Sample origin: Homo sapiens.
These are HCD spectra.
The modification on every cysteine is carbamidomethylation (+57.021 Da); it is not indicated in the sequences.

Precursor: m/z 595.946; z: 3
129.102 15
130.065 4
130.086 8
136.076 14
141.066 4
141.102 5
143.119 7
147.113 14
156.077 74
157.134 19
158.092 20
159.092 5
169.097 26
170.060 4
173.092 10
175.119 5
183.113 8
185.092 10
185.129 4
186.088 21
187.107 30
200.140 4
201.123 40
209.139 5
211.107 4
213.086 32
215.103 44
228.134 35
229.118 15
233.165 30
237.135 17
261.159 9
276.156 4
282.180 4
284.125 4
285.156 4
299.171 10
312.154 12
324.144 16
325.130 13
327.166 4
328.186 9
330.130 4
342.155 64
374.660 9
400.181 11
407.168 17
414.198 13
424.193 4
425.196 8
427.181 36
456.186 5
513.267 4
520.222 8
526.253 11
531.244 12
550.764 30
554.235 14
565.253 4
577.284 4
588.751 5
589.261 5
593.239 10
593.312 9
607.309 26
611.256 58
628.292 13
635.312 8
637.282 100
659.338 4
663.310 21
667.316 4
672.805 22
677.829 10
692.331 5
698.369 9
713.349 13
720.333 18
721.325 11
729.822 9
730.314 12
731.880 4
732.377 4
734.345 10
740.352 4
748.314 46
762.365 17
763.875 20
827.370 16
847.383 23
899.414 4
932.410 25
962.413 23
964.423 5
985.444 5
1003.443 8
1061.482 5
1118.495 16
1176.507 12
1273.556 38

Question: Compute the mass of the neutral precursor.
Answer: Applying (m/z − 1.00728) × 3 yields 1784.816 Da.

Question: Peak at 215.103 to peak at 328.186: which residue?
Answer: Gap of 113.083 observed, consistent with residue mass 113.084 for leucine or isoleucine (L/I).

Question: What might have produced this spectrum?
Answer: VDINAPDVDVHGPDWH [99%]

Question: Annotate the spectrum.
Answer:
| m/z | ion |
|---|---|
| 141.102 | internal AP-CO |
| 156.077 | y(1) |
| 158.092 | internal NA-CO |
| 159.092 | imm(W) |
| 169.097 | internal AP |
| 185.092 | internal PD-CO |
| 186.088 | internal NA |
| 187.107 | a(2) |
| 200.140 | internal IN-CO |
| 201.123 | internal DI-CO |
| 209.139 | internal VH-CO |
| 213.086 | internal PD |
| 215.103 | b(2) |
| 228.134 | internal IN |
| 229.118 | internal DI |
| 237.135 | internal VH |
| 284.125 | internal APD |
| 299.171 | internal INA |
| 312.154 | internal PDV |
| 324.144 | y(2)-H2O |
| 328.186 | b(3) |
| 330.130 | internal DVD |
| 342.155 | y(2) |
| 374.660 | y(6)²⁺ |
| 407.168 | internal HGPD |
| 414.198 | internal DINA |
| 424.193 | y(7)²⁺ |
| 427.181 | internal PDVD |
| 456.186 | internal GPDW |
| 513.267 | b(5) |
| 526.253 | internal PDVDV |
| 531.244 | y(9)²⁺ |
| 554.235 | y(4) |
| 588.751 | y(10)²⁺ |
| 593.239 | y(5)-H2O |
| 611.256 | y(5) |
| 637.282 | y(11)²⁺ |
| 663.310 | internal PDVDVH |
| 672.805 | y(12)²⁺ |
| 729.822 | y(13)²⁺ |
| 748.314 | y(6) |
| 847.383 | y(7) |
| 962.413 | y(8) |
| 1061.482 | y(9) |
| 1176.507 | y(10) |
| 1273.556 | y(11) |

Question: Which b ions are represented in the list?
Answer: b2, b3 and b5.

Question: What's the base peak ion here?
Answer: m/z 637.282 represents y(11)²⁺, namely the last 11 residues (PDVDVHGPDWH), charge 2+.